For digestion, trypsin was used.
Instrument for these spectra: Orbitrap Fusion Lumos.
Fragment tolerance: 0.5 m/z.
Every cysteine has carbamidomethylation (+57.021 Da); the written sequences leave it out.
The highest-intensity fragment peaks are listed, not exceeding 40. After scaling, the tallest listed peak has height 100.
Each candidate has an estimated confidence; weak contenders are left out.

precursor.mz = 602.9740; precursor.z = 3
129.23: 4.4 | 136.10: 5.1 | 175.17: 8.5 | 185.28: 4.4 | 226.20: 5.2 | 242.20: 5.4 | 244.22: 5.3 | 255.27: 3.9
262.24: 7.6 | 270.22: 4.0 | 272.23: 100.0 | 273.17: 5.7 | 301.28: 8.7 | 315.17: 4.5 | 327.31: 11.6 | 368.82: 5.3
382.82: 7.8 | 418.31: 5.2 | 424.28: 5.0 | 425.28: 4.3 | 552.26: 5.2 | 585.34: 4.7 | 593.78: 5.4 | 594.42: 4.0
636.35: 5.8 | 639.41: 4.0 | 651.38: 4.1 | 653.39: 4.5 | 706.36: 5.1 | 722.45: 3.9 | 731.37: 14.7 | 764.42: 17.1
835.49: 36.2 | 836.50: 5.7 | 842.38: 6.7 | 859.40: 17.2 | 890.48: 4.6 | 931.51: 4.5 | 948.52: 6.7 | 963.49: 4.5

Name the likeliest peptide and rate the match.
IVAHGSAQALQENTDPR - 99%

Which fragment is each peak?
y1 +R = 175.17; y2 +P = 272.23; y6 = 731.37; y7 +Q = 859.40; b7 = 636.35; b8 +Q = 764.42; b8²⁺ = 382.82; b9 +A = 835.49; b9²⁺ = 418.31; b10 +L = 948.52; y2-NH3 = 255.27; y5-NH3 = 585.34; y7-NH3 = 842.38; b10-NH3 = 931.51; b13-H2O²⁺ = 651.38; a2 = 185.28; b9 isotope = 836.50

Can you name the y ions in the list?
y1, y2, y6 and y7.

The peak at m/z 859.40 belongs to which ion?
Ion: y7. m/z: 859.40. Corresponds to the last 7 residues (QENTDPR), charge 1+.

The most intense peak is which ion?
The ion at m/z 272.23 is y2, corresponding to the last 2 residues (PR), charge 1+.

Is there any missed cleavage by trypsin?
No missed cleavages.